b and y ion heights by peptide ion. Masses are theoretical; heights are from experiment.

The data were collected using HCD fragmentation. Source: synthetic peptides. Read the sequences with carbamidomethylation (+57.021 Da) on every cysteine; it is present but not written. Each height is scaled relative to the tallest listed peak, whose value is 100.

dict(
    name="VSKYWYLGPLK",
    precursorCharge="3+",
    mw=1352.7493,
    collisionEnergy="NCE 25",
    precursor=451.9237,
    peaks={147.113: (8, "y1"), 179.128: (2, "y3²⁺"), 187.108: (4, "b2"), 207.639: (3, "y4²⁺"), 260.197: (2, "y2"), 264.181: (6, "y5²⁺"), 315.203: (1, "b3"), 332.676: (2, "b5²⁺"), 345.713: (2, "y6²⁺"), 357.250: (14, "y3"), 414.208: (7, "b6²⁺"), 414.271: (69, "y4"), 470.750: (2, "b7²⁺"), 478.266: (3, "b4"), 527.355: (51, "y5"), 584.332: (16, "y9²⁺"), 627.848: (100, "y10²⁺"), 664.345: (9, "b5"), 690.419: (16, "y6"), 827.409: (15, "b6"), 876.498: (13, "y7"), 997.514: (1, "b8"), 1039.561: (25, "y8")}
)

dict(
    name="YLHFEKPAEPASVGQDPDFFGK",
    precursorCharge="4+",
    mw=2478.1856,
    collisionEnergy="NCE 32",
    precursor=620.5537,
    peaks={147.113: (10, "y1"), 204.134: (15, "y2"), 277.155: (2, "b2"), 351.203: (19, "y3"), 355.679: (42, "y6²⁺"), 404.873: (3, "b10³⁺"), 413.193: (3, "y7²⁺"), 414.214: (22, "b3"), 457.563: (4, "b12³⁺"), 498.271: (23, "y4"), 558.280: (6, "b9²⁺"), 561.282: (6, "b4"), 597.297: (3, "y17³⁺"), 598.783: (2, "y11²⁺"), 606.806: (3, "b10²⁺"), 613.298: (20, "y5"), 642.325: (13, "b11²⁺"), 685.841: (37, "b12²⁺"), 690.325: (11, "b5"), 710.351: (100, "y6"), 735.375: (7, "b13²⁺"), 759.360: (2, "b20³⁺"), 763.886: (6, "b14²⁺"), 778.367: (2, "b21³⁺"), 818.420: (6, "b6"), 825.378: (24, "y7"), 831.394: (2, "y16²⁺"), 885.428: (2, "b16²⁺"), 953.436: (4, "y8"), 986.509: (6, "b8"), 1010.458: (7, "y9"), 1115.552: (11, "b9"), 1212.605: (2, "b10"), 1283.642: (2, "b11")}
)

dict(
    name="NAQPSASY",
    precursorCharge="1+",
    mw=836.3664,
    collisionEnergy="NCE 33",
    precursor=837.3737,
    peaks={182.081: (6, "y1"), 186.087: (9, "b2"), 269.113: (12, "y2"), 314.146: (38, "b3"), 340.150: (8, "y3"), 411.199: (1, "b4"), 427.182: (6, "y4"), 498.231: (1, "b5"), 524.235: (100, "y5"), 569.268: (2, "b6"), 652.294: (2, "y6"), 656.300: (3, "b7")}
)

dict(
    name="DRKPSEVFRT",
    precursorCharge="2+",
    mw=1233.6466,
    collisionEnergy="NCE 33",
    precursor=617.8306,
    peaks={120.066: (3, "y1"), 272.135: (9, "b2"), 276.167: (1, "y2"), 400.230: (5, "b3"), 406.717: (1, "b7²⁺"), 423.235: (1, "y3"), 480.251: (2, "b8²⁺"), 482.267: (4, "y8²⁺"), 522.303: (9, "y4"), 558.301: (20, "b9²⁺"), 560.317: (100, "y9²⁺"), 713.358: (8, "b6"), 738.378: (1, "y6"), 812.426: (4, "b7"), 835.431: (23, "y7"), 959.495: (3, "b8"), 963.526: (12, "y8")}
)

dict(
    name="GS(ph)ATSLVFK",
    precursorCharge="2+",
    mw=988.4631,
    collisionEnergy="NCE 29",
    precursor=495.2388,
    peaks={147.113: (32, "y1"), 225.027: (4, "b2"), 294.181: (63, "y2"), 347.710: (1, "y6²⁺"), 383.229: (2, "y7²⁺"), 393.250: (20, "y3"), 506.334: (14, "y4"), 593.366: (56, "y5"), 694.413: (100, "y6"), 765.451: (12, "y7")}
)

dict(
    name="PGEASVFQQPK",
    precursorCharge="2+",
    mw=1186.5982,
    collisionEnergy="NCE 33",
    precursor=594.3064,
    peaks={147.113: (30, "y1"), 155.081: (60, "b2"), 244.166: (64, "y2"), 284.124: (83, "b3"), 355.161: (52, "b4"), 372.224: (13, "y3"), 442.193: (18, "b5"), 500.283: (16, "y4"), 541.262: (11, "b6"), 647.351: (59, "y5"), 746.420: (40, "y6"), 833.452: (75, "y7"), 904.489: (67, "y8"), 944.447: (14, "b9"), 1033.531: (37, "y9"), 1090.553: (100, "y10")}
)

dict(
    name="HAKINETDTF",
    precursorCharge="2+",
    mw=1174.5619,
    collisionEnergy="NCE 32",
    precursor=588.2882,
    peaks={166.086: (84, "y1"), 209.103: (40, "b2"), 267.134: (74, "y2"), 397.711: (31, "b7²⁺"), 450.282: (24, "b4"), 455.225: (100, "b8²⁺"), 505.749: (27, "b9²⁺"), 564.325: (15, "b5"), 693.368: (23, "b6"), 794.416: (14, "b7"), 909.442: (51, "b8"), 1010.490: (21, "b9")}
)

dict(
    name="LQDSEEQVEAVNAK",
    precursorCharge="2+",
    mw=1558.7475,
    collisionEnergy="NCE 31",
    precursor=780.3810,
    peaks={147.113: (12, "y1"), 218.150: (19, "y2"), 242.150: (86, "b2"), 332.193: (70, "y3"), 357.177: (42, "b3"), 431.261: (37, "y4"), 444.209: (6, "b4"), 502.298: (55, "y5"), 573.251: (10, "b5"), 631.341: (67, "y6"), 702.294: (9, "b6"), 723.839: (3, "y13²⁺"), 730.409: (50, "y7"), 830.353: (6, "b7"), 858.468: (33, "y8"), 929.421: (4, "b8"), 987.511: (48, "y9"), 1058.464: (2, "b9"), 1116.553: (23, "y10"), 1129.501: (3, "b10"), 1203.585: (37, "y11"), 1318.612: (100, "y12"), 1446.671: (1, "y13")}
)

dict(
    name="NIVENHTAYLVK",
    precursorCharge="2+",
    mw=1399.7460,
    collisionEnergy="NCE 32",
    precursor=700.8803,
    peaks={147.113: (44, "y1"), 228.134: (100, "b2"), 246.181: (33, "y2"), 327.203: (29, "b3"), 359.265: (11, "y3"), 416.240: (3, "y7²⁺"), 440.220: (2, "b8²⁺"), 456.245: (6, "b4"), 473.261: (8, "y8²⁺"), 521.751: (3, "b9²⁺"), 522.329: (9, "y4"), 537.783: (8, "y9²⁺"), 587.317: (48, "y10²⁺"), 593.366: (9, "y5"), 643.859: (7, "y11²⁺"), 694.413: (14, "y6"), 707.347: (5, "b6"), 808.395: (4, "b7"), 831.472: (12, "y7"), 879.432: (8, "b8"), 945.515: (15, "y8"), 1042.495: (15, "b9"), 1074.558: (28, "y9"), 1155.579: (15, "b10"), 1173.626: (32, "y10"), 1254.648: (5, "b11")}
)